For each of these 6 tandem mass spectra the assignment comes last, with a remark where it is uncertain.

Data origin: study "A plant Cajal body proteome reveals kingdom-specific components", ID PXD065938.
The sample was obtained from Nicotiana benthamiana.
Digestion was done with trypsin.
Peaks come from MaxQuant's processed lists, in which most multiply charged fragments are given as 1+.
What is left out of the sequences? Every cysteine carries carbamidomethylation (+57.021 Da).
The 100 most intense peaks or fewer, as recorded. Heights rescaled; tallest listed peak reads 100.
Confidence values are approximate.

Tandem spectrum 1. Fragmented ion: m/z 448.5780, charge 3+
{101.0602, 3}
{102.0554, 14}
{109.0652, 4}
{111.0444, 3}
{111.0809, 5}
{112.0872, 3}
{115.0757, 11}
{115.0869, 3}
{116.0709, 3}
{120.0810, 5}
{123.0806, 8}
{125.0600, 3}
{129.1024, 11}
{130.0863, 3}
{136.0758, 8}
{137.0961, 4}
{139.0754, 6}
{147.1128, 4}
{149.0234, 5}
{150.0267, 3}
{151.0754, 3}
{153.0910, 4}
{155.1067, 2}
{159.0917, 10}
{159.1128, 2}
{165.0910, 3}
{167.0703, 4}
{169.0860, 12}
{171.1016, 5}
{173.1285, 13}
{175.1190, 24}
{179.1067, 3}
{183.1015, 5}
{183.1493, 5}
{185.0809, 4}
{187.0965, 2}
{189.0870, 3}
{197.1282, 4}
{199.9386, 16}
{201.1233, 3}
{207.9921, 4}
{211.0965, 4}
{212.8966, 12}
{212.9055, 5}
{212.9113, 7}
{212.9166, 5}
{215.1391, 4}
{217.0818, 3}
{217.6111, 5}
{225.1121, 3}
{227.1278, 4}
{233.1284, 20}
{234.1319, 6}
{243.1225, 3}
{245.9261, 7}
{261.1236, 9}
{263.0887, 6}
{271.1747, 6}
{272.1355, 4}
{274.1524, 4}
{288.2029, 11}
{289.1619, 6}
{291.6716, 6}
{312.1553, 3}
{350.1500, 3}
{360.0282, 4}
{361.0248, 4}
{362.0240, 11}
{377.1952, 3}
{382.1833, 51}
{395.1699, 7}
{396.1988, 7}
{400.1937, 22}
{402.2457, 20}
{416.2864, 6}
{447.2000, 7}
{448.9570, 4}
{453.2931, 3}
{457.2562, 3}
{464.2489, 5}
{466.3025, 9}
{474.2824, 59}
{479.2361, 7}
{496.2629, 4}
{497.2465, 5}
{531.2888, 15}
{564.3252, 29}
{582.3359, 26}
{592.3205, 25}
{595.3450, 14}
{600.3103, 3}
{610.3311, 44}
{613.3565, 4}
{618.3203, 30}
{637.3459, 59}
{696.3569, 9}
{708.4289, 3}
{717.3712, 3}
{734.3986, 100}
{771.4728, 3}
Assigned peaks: 102.0554 is a1, 112.0872 is imm(R-NH3), 136.0758 is imm(Y), 159.0917 is imm(W), 175.1190 is y1, 233.1284 is PY-CO internal, 234.1319 is PY-CO internal M+1, 261.1236 is PY internal, 271.1747 is y2-NH3, 288.2029 is y2, 350.1500 is YW internal, 382.1833 is b3-H2O, 400.1937 is b3, 447.2000 is PYW internal, 457.2562 is y3-NH3, 474.2824 is y3, 479.2361 is b4-H2O, 497.2465 is b4, 582.3359 is a5, 592.3205 is b5-H2O, 610.3311 is b5, 637.3459 is y4, 717.3712 is y5-NH3, 734.3986 is y5
Best hit: Q(deam)NRPIPYWIR, 95%
Mods: deamidation on Q1
Error: -1.8 ppm
Residues whose order the peaks leave open: Q1-R3

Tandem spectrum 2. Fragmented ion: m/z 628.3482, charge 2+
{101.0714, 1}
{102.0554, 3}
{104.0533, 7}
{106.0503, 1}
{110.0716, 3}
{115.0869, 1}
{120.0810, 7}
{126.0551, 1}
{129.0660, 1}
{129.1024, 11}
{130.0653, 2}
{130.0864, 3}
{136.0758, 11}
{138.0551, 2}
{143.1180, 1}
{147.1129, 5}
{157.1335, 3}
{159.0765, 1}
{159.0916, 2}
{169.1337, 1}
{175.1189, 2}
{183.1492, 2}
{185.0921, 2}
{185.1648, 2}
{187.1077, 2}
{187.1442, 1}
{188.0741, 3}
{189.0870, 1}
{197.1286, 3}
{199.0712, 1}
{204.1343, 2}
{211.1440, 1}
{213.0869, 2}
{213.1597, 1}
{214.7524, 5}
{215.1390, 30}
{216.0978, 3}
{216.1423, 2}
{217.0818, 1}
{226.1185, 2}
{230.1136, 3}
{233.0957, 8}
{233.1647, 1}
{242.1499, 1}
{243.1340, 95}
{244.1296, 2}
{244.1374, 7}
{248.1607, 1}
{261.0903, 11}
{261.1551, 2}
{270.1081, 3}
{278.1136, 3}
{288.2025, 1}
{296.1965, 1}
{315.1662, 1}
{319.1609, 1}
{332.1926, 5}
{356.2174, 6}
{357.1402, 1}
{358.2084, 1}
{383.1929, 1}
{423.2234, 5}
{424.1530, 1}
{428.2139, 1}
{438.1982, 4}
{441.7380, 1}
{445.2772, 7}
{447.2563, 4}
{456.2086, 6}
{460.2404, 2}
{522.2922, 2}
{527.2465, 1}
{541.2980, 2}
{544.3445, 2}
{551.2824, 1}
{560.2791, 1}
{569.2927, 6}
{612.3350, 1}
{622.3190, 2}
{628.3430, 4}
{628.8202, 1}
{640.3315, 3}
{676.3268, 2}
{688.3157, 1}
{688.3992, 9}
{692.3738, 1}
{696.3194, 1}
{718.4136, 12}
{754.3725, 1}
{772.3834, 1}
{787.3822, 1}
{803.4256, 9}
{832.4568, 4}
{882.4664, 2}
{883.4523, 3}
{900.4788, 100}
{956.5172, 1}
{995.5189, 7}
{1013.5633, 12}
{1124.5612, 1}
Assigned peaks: nothing assigned
Best hit: no reliable match

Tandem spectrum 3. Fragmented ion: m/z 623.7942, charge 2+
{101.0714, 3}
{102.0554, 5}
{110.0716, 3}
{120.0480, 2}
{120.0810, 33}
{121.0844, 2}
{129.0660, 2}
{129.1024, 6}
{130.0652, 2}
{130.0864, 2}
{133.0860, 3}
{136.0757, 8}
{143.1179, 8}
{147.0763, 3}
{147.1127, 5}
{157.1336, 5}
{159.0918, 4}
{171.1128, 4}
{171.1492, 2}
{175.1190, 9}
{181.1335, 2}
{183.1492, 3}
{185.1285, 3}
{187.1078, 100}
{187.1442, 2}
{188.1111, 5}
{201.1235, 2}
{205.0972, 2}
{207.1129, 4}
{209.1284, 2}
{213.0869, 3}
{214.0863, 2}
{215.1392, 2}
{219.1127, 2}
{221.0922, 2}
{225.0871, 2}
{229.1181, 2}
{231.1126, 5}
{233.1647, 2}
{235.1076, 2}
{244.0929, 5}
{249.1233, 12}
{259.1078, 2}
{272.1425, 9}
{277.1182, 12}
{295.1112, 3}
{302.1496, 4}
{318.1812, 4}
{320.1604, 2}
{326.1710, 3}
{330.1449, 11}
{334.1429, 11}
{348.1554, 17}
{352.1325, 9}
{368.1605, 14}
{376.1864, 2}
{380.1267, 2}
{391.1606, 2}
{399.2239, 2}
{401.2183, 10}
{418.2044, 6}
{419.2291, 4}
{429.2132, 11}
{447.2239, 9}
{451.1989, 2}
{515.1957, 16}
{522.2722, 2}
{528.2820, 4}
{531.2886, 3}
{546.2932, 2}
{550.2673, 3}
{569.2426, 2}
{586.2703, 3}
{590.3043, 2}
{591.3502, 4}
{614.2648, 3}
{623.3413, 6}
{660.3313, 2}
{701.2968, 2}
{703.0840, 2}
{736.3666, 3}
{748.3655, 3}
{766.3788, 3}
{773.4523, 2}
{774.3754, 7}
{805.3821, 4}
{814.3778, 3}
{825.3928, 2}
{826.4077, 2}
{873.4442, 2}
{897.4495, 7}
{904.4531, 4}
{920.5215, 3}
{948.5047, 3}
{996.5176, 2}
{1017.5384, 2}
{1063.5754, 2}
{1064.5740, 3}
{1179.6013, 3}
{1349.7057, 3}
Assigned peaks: 102.0554 is a1, 120.0810 is imm(F), 121.0844 is imm(F) M+1, 136.0757 is imm(Y), 143.1179 is AV-CO internal, 171.1128 is AV internal, 187.1078 is y2, 188.1111 is y2 M+1, 205.0972 is GF internal, 219.1127 is FA internal, 221.0922 is YG internal, 249.1233 is a2, 259.1078 is b2-H2O, 277.1182 is b2, 295.1112 is FM(ox) internal, 318.1812 is FAV internal, 320.1604 is a3, 330.1449 is b3-H2O, 334.1429 is y3, 348.1554 is b3, 352.1325 is GFM(ox) internal, 368.1605 is YGF internal, 419.2291 is a4, 429.2132 is b4-H2O, 447.2239 is b4, 515.1957 is YGFM(ox) internal, 528.2820 is b5-H2O, 546.2932 is b5, 701.2968 is y6, 736.3666 is y7-CH4SO, 748.3655 is b7-H2O, 766.3788 is b7
Best hit: EFAVVYGFM(ox)PA, 99%
Mods: oxidation on M9
Error: -0.1 ppm
Residues whose order the peaks leave open: E1-F2, Y6-G7, P10-A11

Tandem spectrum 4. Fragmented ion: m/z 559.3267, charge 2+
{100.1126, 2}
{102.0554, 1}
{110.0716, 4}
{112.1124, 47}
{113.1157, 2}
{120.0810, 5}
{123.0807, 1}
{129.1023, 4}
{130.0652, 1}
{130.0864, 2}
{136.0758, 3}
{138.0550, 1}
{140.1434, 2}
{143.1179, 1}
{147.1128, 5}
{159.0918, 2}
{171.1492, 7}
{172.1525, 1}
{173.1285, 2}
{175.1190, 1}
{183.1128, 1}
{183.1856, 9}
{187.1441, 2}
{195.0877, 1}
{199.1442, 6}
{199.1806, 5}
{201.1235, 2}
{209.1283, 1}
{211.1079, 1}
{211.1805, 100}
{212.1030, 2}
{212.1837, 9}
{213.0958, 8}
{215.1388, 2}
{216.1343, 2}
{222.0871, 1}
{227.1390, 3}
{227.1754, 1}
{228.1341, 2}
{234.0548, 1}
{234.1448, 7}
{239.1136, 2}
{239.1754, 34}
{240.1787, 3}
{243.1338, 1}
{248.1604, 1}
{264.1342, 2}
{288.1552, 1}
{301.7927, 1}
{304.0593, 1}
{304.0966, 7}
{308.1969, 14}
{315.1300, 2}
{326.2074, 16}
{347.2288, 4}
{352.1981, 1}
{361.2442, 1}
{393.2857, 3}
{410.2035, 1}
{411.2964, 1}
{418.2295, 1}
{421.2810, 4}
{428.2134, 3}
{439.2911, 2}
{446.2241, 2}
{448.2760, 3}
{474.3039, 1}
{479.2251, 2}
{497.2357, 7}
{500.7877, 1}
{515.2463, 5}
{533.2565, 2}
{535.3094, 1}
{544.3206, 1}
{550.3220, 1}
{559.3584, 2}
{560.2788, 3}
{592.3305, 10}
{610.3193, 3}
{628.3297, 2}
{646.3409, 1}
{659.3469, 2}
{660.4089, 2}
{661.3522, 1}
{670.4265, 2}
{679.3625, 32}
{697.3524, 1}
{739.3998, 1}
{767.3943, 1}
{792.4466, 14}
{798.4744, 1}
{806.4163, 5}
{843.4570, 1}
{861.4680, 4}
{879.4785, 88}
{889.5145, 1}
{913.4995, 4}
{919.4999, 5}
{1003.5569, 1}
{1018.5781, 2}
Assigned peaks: 129.1023 is y1-H2O, 130.0864 is y1-NH3, 147.1128 is y1, 173.1285 is LS-CO internal, 183.1128 is LS-H2O internal, 187.1441 is TI-CO internal, 201.1235 is LS internal, 211.1805 is a2, 212.1837 is a2 M+1, 215.1388 is TI internal, 216.1343 is y2-H2O, 234.1448 is y2, 239.1754 is b2, 240.1787 is b2 M+1, 288.1552 is y6-NH3 2+, 308.1969 is b3-H2O, 326.2074 is b3, 347.2288 is y3, 411.2964 is a4, 421.2810 is b4-H2O, 439.2911 is b4, 448.2760 is y4, 535.3094 is y5, 550.3220 is parent-H2O 2+, 592.3305 is y6, 661.3522 is y7-H2O, 679.3625 is y7, 792.4466 is y8, 861.4680 is y9-H2O, 879.4785 is y9
Best hit: (+26)-VLSISGSTISK, 45%

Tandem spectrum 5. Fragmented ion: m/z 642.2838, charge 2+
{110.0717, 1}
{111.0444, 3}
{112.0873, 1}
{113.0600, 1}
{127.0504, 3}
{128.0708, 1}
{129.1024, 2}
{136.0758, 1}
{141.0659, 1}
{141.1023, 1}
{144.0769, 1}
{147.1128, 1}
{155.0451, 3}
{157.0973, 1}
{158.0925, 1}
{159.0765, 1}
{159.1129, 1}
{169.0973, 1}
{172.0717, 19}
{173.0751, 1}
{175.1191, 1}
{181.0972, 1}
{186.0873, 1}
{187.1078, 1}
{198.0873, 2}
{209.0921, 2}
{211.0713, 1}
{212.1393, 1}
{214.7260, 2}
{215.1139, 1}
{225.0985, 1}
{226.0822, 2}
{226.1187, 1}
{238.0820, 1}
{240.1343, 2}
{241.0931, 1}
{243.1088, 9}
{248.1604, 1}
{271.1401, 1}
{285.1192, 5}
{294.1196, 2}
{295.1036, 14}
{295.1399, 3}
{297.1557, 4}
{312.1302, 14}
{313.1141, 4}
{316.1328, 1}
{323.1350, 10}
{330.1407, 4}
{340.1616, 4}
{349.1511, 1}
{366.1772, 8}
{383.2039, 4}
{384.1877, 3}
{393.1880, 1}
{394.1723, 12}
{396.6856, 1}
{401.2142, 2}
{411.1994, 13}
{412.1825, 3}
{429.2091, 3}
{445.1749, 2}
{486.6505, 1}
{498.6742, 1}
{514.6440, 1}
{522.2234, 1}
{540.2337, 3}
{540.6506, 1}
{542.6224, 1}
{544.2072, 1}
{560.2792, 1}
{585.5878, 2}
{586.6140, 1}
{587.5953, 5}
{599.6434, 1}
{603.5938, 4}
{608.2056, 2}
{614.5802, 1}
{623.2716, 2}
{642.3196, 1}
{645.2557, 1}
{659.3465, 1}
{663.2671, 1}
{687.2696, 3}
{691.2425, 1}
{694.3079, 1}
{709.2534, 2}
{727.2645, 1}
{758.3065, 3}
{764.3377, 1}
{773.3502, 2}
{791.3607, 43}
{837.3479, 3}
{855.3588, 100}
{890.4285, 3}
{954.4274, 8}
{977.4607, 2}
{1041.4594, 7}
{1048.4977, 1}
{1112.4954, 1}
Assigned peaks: 129.1024 is y1-H2O, 141.0659 is AS-H2O internal, 141.1023 is PA-CO internal, 144.0769 is a2, 147.1128 is y1, 155.0451 is b2-NH3, 158.0925 is NA-CO internal, 159.0765 is AS internal, 159.1129 is SV-CO internal, 169.0973 is PA internal, 172.0717 is b2, 173.0751 is b2 M+1, 186.0873 is NA internal, 187.1078 is SV internal, 215.1139 is a3, 225.0985 is b3-H2O, 226.0822 is b3-NH3, 243.1088 is b3, 248.1604 is y2, 312.1302 is b4-H2O, 313.1141 is b4-NH3, 316.1328 is PAM(ox) internal, 330.1407 is b4, 401.2142 is a5, 411.1994 is b5-H2O, 412.1825 is b5-NH3, 429.2091 is b5, 445.1749 is PAM(ox)E internal, 522.2234 is y4-H2O, 540.2337 is y4, 608.2056 is PAM(ox)EM(diox) internal, 623.2716 is y5-CH4SO, 687.2696 is y5, 694.3079 is y6-CH4SO, 709.2534 is PAM(ox)EM(diox)T internal, 758.3065 is y6, 791.3607 is y7-CH4SO, 837.3479 is y7-H2O, 855.3588 is y7, 890.4285 is y8-CH4SO, 954.4274 is y8, 977.4607 is y9-CH4SO, 1041.4594 is y9, 1048.4977 is y10-CH4SO, 1112.4954 is y10
Best hit: GNASVPAM(ox)EM(diox)TK, 80%

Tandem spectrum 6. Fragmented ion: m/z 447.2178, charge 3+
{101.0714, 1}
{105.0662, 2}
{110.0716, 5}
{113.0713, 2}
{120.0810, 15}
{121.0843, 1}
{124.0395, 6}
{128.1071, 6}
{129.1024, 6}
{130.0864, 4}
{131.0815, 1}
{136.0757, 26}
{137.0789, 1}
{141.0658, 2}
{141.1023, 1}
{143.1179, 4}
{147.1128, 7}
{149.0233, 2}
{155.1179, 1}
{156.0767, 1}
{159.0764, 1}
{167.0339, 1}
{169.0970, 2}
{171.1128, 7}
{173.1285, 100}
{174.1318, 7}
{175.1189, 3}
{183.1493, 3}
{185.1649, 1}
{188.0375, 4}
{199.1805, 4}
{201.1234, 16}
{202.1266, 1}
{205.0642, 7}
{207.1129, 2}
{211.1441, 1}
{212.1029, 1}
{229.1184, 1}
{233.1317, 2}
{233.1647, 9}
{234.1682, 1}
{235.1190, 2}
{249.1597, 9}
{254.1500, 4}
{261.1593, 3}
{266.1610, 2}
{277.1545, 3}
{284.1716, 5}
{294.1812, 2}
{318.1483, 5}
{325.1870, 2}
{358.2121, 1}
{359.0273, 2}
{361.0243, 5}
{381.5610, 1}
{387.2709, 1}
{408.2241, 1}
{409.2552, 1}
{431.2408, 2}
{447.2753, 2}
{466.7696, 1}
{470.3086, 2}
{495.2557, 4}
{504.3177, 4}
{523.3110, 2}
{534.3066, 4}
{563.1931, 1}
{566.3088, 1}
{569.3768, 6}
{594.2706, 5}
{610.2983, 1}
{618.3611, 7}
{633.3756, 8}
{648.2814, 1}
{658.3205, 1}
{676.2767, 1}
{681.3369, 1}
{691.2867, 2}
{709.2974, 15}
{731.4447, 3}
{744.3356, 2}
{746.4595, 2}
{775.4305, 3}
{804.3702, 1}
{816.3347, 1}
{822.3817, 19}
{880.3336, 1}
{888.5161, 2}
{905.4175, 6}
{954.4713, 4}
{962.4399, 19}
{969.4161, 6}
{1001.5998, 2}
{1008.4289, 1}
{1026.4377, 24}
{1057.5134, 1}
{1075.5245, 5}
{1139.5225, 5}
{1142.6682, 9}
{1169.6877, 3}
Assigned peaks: nothing assigned
Best hit: none found